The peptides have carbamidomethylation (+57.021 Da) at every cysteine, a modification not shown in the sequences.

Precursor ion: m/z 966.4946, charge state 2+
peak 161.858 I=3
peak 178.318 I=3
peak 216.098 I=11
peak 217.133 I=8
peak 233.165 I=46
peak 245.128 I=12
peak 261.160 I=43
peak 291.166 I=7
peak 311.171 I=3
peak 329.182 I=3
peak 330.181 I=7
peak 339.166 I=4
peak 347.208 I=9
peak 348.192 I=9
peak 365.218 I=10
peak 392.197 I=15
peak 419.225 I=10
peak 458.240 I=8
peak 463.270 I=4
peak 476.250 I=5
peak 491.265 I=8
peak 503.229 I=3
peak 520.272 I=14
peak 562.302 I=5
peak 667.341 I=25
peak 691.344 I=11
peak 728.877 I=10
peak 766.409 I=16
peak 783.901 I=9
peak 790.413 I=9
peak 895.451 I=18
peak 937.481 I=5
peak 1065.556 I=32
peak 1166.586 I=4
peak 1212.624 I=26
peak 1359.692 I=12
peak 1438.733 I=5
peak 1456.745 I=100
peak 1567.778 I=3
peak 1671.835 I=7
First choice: FLSQPFFVAEVFTGASGK
Reliability: 90%
PTMs: none
Molecular formula: C93H134N20O25
Explained intensity: 91%
Backbone bonds with an ion: 12 of 17
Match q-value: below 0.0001
Measured neutral mass: 1930.975 Da
Assigned peaks:
y3 291.166
y5 419.225
y6 520.272
y7 667.341
y8 766.409
y9 895.451
y11 1065.556
y12 1212.624
y13 1359.692
y14 1456.745
y14^2 728.877
y16 1671.835
b2 261.160
b3 348.192
b4 476.250
b10 1166.586
y14-H2O 1438.733
y15-NH3 1567.778
y15-H2O^2 783.901
b3-H2O 330.181
b4-H2O 458.240
a2 233.165
int SQ 216.098
int PF-CO 217.133
int PF 245.128
int LSQ-H2O 311.171
int LSQ 329.182
int PFF 392.197
int PFFV 491.265
int PFFVA 562.302
int PFFVAE 691.344

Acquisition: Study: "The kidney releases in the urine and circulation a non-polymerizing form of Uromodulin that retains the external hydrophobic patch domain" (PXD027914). Sample details: organism: Homo sapiens; method: Orbitrap Fusion Lumos, trypsin digest, EThcD. Protein cleavage by trypsin. For these spectra the fragmentation method was HCD.